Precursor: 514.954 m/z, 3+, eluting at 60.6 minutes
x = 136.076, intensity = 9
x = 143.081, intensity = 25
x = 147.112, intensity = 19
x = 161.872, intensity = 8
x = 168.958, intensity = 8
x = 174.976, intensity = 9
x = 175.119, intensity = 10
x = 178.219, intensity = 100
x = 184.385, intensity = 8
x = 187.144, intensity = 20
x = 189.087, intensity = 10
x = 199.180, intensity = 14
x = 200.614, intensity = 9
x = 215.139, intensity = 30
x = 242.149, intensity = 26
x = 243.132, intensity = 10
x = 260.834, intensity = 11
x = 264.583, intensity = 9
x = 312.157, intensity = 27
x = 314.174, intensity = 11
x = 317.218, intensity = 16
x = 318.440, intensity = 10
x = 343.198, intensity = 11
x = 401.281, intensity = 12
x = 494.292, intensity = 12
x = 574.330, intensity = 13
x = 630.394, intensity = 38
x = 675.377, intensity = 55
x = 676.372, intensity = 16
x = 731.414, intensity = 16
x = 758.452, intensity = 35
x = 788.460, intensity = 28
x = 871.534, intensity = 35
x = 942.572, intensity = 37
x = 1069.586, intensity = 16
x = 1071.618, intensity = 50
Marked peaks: 147.112 y1 | 317.218 y3 | 630.394 y5 | 758.452 y6 | 871.534 y7 | 942.572 y8 | 1071.618 y9 | 143.081 b2 | 242.149 internal AGI
Best match: AADTIEALQK[GG]AGIK
Probability correct: 0.99
Lower-ranked matches: nothing close
PTMs: a diglycine remnant of ubiquitin on K10 | Calculated monoisotopic mass: 1541.8413 Da | Protein's organism: Homo sapiens | Residues the ladder does not order: D3-I5, K10-A11, G12-I13

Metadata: The material is from Homo sapiens. Experimental condition: strain: HEK293T; material: cells; genotype: mysterin wild type overexpression; extract: K-ε-GG ubiquitin remnant peptide enrichment. The digesting enzyme was trypsin. Spectra were recorded on Orbitrap Fusion Lumos using HCD fragmentation.